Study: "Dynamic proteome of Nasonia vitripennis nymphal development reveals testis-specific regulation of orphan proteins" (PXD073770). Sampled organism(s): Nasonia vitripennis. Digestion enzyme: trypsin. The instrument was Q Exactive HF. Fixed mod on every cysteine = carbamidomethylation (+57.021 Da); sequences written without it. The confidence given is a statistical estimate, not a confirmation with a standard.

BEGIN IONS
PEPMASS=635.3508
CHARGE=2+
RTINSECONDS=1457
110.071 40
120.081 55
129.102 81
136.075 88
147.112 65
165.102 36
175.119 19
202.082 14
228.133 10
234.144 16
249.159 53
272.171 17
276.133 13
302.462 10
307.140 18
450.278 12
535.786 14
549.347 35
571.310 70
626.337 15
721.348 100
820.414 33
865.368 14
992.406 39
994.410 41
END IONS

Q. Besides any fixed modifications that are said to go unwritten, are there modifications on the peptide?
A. Modifications to report: none.

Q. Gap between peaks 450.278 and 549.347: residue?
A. gap=99.069; residue=valine (V); residue mass=99.068

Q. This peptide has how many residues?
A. A total of 11 residues.

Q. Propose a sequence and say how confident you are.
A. KALHVPQDFSK
Confidence: high
Also possible: nothing close

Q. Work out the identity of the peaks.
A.
y6 721.348
y1-H2O 129.102
y10^2 571.310
y1 147.112
Imm-F 120.081
Imm-H 110.071
b5 549.347
y7 820.414
y2 234.144
parent-H2O^2 626.337
y9^2 535.786
b4 450.278

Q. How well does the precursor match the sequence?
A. With a calculated m/z of 635.3511, the error comes to -0.5 ppm.

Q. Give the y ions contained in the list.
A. y1, y2, y6, y7, y9 and y10.

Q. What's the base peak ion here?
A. The ion observed at m/z 721.348 is y6. It represents the last 6 residues (PQDFSK), charge 1+.

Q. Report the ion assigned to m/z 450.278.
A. m/z 450.278 represents b4, namely the first 4 residues (KALH), charge 1+.